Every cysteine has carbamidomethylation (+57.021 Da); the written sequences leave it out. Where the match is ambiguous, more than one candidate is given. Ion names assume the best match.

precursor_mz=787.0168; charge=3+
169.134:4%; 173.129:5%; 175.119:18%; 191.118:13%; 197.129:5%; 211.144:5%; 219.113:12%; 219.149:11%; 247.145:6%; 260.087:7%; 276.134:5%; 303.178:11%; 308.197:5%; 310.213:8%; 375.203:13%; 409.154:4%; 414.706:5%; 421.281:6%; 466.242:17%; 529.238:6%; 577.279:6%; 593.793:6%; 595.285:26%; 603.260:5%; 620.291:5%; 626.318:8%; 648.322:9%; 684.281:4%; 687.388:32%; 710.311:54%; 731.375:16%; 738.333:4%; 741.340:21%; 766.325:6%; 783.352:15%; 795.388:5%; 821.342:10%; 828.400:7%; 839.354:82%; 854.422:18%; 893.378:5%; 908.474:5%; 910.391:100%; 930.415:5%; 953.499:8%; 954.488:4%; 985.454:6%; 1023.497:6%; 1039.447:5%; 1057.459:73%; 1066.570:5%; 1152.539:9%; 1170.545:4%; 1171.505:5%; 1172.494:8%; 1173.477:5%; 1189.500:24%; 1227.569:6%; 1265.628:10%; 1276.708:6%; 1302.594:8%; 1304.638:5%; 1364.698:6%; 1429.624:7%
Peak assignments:
- y1, 175.119
- y2, 303.178
- y3, 466.242
- y4, 595.285
- y5, 710.311
- y6, 839.354
- y7, 910.391
- y8, 1057.459
- y8 2+, 529.238
- y9, 1170.545
- y10, 1227.569
- y12, 1429.624
- b2, 247.145
- b3, 375.203
- b5, 620.291
- b6, 783.352
- b7, 930.415
- b10, 1189.500
- b11, 1302.594
- y4-H2O, 577.279
- y6-H2O, 821.342
- y8-H2O, 1039.447
- y9-H2O, 1152.539
- b5-NH3, 603.260
- b6-NH3, 766.325
- a2, 219.149
- internal-FA-CO, 191.118
- internal-FA, 219.113
- internal-SDG, 260.087
- internal-FQ, 276.134
- internal-MNY, 409.154
Possible sequences:
#1 VFQMNYFSDGLFAEDEYQR, 99%
PTMs: none | Theoretical neutral mass: 2358.0263 Da | Precursor mass error: +1.0 ppm | Bonds covered: 15 of 18 | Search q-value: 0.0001 | Organism: Saccharomyces cerevisiae | Precursor neutral mass: 2358.029 Da | Order not fixed by the main ion series: V1-F2, M4-N5, S8-D9

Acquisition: Sample origin: Saccharomyces cerevisiae. Digestion: trypsin. Peptides were fragmented with HCD and the spectra were recorded on Q Exactive.